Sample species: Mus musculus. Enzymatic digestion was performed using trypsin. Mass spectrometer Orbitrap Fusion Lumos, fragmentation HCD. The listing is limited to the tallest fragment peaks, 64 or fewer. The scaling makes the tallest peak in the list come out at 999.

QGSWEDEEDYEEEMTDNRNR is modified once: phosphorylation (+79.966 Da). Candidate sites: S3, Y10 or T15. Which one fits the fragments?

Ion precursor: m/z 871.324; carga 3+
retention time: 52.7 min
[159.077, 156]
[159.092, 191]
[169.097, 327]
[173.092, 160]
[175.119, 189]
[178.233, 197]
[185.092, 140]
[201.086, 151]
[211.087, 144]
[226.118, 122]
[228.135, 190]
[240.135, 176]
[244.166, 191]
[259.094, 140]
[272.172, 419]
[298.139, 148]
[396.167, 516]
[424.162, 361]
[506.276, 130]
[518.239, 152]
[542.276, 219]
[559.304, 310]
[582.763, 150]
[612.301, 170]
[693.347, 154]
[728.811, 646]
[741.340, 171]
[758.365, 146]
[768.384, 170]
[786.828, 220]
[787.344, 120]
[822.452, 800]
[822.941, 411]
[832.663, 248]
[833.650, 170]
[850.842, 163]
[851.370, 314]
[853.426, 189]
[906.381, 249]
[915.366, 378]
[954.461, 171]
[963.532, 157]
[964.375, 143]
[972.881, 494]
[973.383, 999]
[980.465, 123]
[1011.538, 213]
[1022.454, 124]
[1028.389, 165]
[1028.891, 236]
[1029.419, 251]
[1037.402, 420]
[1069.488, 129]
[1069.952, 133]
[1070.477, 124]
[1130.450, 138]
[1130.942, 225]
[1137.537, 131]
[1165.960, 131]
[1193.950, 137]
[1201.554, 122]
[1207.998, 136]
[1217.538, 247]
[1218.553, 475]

Site = S3; peptide = QGS[Phospho]WEDEEDYEEEMTDNRNR. The ions y(11)(2+) at 728.811, y(15)(2+) at 972.881 and y(16)(2+) at 1037.402 fit S3 and not Y10. The ions y(11)(2+) at 728.811, y(15)(2+) at 972.881 and y(16)(2+) at 1037.402 fit S3 and not T15.

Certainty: 99%
Interpreted peaks: imm(W) 159.092, y(1) 175.119, y(8)(2+) 518.239, y(4)-NH3 542.276, y(4) 559.304, y(9)(2+) 582.763, y(11)(2+) 728.811, y(6)-NH3 758.365, y(13)(2+) 850.842, y(14)(2+) 915.366, y(15)-NH3(2+) 964.375, y(15)(2+) 972.881, y(15)(2+) isotope 973.383, y(16)-H2O(2+) 1028.389, y(16)-NH3(2+) 1028.891, y(16)(2+) 1037.402, y(17)(2+) 1130.450, y(17)(2+) isotope 1130.942